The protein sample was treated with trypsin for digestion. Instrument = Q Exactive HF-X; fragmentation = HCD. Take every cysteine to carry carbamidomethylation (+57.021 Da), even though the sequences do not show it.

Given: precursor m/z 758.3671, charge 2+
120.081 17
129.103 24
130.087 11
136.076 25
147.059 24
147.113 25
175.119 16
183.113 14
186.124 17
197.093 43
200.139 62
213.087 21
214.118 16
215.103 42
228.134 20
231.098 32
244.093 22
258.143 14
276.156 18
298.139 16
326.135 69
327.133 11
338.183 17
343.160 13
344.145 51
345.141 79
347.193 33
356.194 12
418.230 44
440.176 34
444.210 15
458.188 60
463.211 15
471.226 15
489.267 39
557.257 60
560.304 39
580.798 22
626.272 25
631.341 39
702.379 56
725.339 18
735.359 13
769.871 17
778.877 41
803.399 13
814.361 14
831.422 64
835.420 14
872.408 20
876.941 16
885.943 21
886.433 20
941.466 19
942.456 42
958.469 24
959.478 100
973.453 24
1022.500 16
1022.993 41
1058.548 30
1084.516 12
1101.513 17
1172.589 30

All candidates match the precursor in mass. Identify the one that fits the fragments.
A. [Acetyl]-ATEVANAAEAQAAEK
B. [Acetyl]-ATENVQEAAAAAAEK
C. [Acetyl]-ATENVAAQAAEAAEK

Answer: B
Totals of matched b and y ions: 7 for A, 17 for B and 11 for C.

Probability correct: 0.99
Marked peaks: 959.48 y10, 345.14 int. TEN, 326.14 b3-H2O, 831.42 y9, 200.14 int. VQ-CO, 458.19 b4, 557.26 b5, 702.38 y8, 344.15 b3, 418.23 y4, 197.09 b2-H2O, 942.46 y10-NH3, 215.10 b2, 489.27 y5, 560.30 y6, 631.34 y7, 440.18 b4-H2O, 347.19 y3, 231.10 int. TE, 1172.59 y12, 1058.55 y11, 147.11 y1, 129.10 y1-H2O, 244.09 int. EN, 213.09 int. TE-H2O, 228.13 int. VQ, 941.47 y10-H2O, 276.16 y2, 186.12 int. NV-CO, 214.12 int. NV, 444.21 int. TENV, 814.36 b7, 258.14 y2-H2O, 343.16 int. ENV, 130.09 y1-NH3